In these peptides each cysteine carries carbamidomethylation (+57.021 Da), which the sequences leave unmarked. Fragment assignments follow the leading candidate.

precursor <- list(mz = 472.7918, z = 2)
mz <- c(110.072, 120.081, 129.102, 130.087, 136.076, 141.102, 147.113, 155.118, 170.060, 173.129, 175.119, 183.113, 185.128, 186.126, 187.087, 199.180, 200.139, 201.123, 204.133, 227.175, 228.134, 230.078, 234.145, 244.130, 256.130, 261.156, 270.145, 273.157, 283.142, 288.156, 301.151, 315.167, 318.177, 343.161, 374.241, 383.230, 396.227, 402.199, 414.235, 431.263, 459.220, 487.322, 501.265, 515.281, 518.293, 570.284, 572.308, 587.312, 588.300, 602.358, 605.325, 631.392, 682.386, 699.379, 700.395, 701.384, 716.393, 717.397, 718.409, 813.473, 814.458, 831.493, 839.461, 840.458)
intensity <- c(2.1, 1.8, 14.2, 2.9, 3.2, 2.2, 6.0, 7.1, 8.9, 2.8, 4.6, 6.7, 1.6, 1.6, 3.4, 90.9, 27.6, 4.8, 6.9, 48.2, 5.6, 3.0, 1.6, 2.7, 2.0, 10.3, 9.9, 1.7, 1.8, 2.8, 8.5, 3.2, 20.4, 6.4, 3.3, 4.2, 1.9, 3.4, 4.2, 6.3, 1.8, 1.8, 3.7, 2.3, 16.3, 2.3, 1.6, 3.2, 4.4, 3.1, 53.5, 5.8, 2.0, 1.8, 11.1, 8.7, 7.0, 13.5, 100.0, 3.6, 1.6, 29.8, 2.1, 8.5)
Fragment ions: y7 (718.409), a2 (199.180), y6 (605.325), b2 (227.175), y8 (831.493), LN-CO internal (200.139), y3 (318.177), y5 (518.293), y1-H2O (129.102), y7-H2O (700.395), LSS-H2O internal (270.145), y7-NH3 (701.384), y3-NH3 (301.151), y2 (204.133), LS-H2O internal (183.113), y4 (431.263), y1 (147.113), LN internal (228.134), LS internal (201.123), y6-NH3 (588.300), y4-NH3 (414.235), y5-NH3 (501.265), SSLN internal (402.199), SLN internal (315.167), y6-H2O (587.312), y1-NH3 (130.087), LSS internal (288.156), LS-CO internal (173.129), y2-H2O (186.126)
Peptide matches:
  ILLSSLNGK (high, 99%)
Mods: none; Molecular formula: C42H77N11O13; Order not fixed by the main ion series: none

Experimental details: Organism: Saccharomyces cerevisiae. The proteins were cleaved with trypsin. Analysis was carried out on Orbitrap Exploris 480.